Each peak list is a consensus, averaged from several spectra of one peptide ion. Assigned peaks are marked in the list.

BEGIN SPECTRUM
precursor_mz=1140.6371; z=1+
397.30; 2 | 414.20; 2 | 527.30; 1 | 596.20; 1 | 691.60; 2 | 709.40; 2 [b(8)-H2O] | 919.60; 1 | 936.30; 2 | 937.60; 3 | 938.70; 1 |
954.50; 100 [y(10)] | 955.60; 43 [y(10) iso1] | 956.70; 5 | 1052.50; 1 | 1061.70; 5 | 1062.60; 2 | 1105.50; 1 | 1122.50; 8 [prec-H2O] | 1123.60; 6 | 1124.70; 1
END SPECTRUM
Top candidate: ADGIGSLLPAAR (high, 90%)
Modified residues: none
Molecular formula: C49H85N15O16
Bond coverage: 1 of 11
Protein: Xaa-Pro dipeptidase (pepQ, P21165)
Protein positions: 112-123
Order not fixed by the main ion series: A1-D2, G3-R12

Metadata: Source organism: Escherichia coli. Peptides were fragmented with CID. Fragment tolerance: 0.5 m/z.